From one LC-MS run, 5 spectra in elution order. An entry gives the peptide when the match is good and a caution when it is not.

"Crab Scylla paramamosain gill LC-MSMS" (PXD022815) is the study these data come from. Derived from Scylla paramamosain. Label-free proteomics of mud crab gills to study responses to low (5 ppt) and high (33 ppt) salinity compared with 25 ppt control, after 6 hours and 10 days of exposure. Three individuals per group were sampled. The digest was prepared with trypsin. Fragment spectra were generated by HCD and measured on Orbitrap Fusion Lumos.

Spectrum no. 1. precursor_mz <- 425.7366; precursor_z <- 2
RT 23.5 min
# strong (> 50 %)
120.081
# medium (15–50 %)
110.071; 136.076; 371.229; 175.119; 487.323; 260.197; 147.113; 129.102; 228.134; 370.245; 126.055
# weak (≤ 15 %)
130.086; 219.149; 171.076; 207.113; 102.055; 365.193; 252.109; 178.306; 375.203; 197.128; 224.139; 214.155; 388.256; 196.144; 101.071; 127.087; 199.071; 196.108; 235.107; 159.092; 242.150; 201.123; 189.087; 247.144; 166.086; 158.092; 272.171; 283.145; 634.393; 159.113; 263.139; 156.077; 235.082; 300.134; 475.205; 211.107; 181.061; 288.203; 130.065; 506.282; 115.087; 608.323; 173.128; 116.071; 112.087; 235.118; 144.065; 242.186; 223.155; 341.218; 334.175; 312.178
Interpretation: ESFVQLK
Reliability: 90%
From protein: Platelet-derived growth factor (PDGF) family profile domain-containing protein (O3P69_016541, A0AAW0TE30); Precursor neutral mass: 849.459 Da
Fragment ions: 101.071 = imm. Q; 102.055 = a1; 120.081 = imm. F; 129.102 = y1-H2O; 130.086 = y1-NH3; 147.113 = y1; 189.087 = a2; 199.071 = b2-H2O; 242.186 = y2-H2O; 260.197 = y2; 334.175 = SFV internal; 341.218 = VQL internal; 370.245 = y3-H2O; 371.229 = y3-NH3; 375.203 = FVQ internal; 388.256 = y3; 487.323 = y4; 634.393 = y5

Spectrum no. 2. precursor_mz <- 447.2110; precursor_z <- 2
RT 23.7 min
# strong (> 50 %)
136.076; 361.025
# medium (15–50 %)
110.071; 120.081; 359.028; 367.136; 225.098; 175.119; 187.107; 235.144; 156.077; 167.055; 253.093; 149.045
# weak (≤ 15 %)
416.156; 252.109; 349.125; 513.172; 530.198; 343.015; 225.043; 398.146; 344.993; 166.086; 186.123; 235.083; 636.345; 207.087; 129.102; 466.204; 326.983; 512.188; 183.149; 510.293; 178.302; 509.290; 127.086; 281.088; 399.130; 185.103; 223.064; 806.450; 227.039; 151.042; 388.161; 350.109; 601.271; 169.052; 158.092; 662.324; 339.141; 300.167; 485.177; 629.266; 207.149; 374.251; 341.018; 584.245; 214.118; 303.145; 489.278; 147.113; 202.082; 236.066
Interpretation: no confident match
Precursor neutral mass: 892.407 Da

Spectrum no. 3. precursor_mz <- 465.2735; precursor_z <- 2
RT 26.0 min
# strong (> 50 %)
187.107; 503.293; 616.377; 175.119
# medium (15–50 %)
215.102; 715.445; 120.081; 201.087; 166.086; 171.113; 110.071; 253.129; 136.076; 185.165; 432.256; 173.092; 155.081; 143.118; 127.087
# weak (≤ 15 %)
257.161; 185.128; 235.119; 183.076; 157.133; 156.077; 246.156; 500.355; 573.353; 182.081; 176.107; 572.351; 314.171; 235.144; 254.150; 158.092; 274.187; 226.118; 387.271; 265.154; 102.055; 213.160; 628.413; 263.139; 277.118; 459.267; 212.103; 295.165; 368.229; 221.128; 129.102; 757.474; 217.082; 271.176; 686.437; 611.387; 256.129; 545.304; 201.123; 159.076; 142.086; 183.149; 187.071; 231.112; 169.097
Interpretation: DVVIASAVR
Reliability: 95%
From protein: acetyl-CoA C-acetyltransferase (O3P69_011092, A0AAW0STC3); Precursor neutral mass: 928.532 Da
Fragment ions: 143.118 = AV-CO internal; 157.133 = IA-CO internal; 158.092 = y1-NH3; 159.076 = AS internal; 171.113 = AV internal; 175.119 = y1; 185.128 = IA internal; 185.165 = VI-CO internal; 187.107 = a2; 213.160 = VI internal; 215.102 = b2; 257.161 = y2-NH3; 274.187 = y2; 314.171 = b3; 432.256 = y4; 503.293 = y5; 616.377 = y6; 715.445 = y7

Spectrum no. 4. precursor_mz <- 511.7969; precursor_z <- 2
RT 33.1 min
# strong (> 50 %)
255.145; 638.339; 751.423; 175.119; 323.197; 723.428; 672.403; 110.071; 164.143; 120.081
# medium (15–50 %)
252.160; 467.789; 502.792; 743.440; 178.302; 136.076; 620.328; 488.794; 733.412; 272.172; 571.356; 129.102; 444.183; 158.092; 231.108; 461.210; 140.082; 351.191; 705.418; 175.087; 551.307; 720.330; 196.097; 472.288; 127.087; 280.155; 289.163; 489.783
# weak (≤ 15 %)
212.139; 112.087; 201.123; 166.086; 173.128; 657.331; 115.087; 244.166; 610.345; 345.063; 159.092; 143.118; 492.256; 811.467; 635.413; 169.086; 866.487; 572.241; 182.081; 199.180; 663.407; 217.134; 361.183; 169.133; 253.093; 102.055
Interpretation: HWKSVIPR
Reliability: 60%
Precursor neutral mass: 1021.579 Da
Fragment ions: 110.071 = imm. H; 112.087 = imm. R-NH3; 158.092 = y1-NH3; 159.092 = imm. W; 175.119 = y1; 255.145 = y2-NH3; 272.172 = y2; 502.792 = parent-H2O^2; 571.356 = y5; 610.345 = a5; 620.328 = b5-H2O; 638.339 = b5; 723.428 = a6; 733.412 = b6-H2O; 751.423 = b6

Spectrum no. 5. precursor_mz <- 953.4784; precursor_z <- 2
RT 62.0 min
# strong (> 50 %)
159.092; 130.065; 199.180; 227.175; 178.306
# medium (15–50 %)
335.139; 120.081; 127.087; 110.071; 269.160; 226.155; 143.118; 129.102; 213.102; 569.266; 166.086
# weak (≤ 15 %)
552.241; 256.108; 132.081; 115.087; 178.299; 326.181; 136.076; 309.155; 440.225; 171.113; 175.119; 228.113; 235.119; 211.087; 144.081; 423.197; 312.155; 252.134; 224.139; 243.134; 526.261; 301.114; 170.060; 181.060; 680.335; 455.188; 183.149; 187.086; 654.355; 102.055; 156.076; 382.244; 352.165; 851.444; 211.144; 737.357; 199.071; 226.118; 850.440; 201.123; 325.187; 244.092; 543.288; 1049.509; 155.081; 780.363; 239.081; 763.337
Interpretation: unassigned
Precursor neutral mass: 1904.942 Da